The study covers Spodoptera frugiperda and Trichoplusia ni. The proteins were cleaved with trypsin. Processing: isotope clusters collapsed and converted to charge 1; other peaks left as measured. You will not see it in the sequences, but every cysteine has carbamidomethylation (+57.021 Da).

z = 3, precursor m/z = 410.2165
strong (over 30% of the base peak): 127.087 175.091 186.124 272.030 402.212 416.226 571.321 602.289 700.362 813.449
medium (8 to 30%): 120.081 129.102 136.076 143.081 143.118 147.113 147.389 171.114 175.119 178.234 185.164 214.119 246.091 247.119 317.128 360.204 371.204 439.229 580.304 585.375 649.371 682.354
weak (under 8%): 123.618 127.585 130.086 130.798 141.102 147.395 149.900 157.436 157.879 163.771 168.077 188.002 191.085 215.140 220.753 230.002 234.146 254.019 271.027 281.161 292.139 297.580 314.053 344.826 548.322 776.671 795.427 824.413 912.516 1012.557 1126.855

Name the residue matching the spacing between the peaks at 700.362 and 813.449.
Gap of 113.087 observed, consistent with residue mass 113.084 for leucine or isoleucine (L/I).

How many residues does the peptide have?
It contains 11 residues.

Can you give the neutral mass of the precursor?
1227.628 Da [(m/z − 1.00728) × 3].

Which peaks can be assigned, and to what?
- 147.113: y1
- 234.146: y2
- 371.204: y3
- 571.321: y5
- 700.362: y6
- 813.449: y7
- 912.516: y8
- 317.128: b3
- 129.102: y1-H2O
- 130.086: y1-NH3
- 682.354: y6-H2O
- 175.091: a2

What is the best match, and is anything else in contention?
AMNVIESLHSK
Confidence: 99%

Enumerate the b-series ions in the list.
b3.

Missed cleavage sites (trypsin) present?
Missed cleavages: none.